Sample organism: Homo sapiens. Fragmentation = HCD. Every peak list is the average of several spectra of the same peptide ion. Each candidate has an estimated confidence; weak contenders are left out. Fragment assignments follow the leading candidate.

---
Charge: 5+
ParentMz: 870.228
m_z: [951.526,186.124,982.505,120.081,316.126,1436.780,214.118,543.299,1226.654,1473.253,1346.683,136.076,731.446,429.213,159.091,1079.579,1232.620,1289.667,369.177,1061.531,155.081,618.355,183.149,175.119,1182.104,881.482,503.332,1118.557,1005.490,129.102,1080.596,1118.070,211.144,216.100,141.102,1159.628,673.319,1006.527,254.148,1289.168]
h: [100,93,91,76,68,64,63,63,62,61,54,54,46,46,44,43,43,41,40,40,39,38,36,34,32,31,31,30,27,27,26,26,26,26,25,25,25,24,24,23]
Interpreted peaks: 186.124 -> a2; 982.505 -> y25^3; 214.118 -> b2; 1473.253 -> y25^2; 1346.683 -> y22^2; 136.076 -> immonium Y; 1232.620 -> y20^2; 1289.667 -> y21^2 isotope; 369.177 -> internal PGVD; 1061.531 -> y17^2; 1182.104 -> y19^2; 1118.557 -> y18^2 isotope; 129.102 -> y1-H2O; 1118.070 -> y18^2; 673.319 -> b7; 254.148 -> internal PGV; 1289.168 -> y21^2
What it could be: {"NVSTGDVNVEMNAAPGVDLTQLLNNMRSQYEQLAEQNRK": 0.60}